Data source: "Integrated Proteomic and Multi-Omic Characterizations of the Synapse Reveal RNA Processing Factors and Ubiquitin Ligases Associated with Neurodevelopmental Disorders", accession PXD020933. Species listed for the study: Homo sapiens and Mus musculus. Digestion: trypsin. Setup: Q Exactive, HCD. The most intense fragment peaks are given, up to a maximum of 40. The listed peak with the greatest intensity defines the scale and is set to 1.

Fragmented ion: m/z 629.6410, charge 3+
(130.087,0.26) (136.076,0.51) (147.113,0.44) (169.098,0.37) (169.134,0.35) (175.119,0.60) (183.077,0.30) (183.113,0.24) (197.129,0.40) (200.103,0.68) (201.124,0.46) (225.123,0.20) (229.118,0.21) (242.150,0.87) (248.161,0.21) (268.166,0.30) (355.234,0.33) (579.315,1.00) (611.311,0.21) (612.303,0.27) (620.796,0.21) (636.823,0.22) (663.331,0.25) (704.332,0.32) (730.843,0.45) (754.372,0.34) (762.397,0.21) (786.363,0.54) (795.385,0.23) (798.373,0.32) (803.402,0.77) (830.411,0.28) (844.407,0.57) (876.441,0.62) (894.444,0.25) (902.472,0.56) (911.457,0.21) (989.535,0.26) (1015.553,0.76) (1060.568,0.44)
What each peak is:
m/z 175.119: y1+
m/z 183.077: b2-NH3+
m/z 200.103: b2+
m/z 730.843: y12++
m/z 786.363: y13-NH3++
m/z 798.373: y6+
m/z 844.407: y14++
m/z 911.457: y7+
Best match: AQVQLD[-18.0106]SDHLEEDIHR, doubtful; or AQVQLDSD[-18.0106]HLEEDIHR, doubtful
Same sequence; the site is what is uncertain.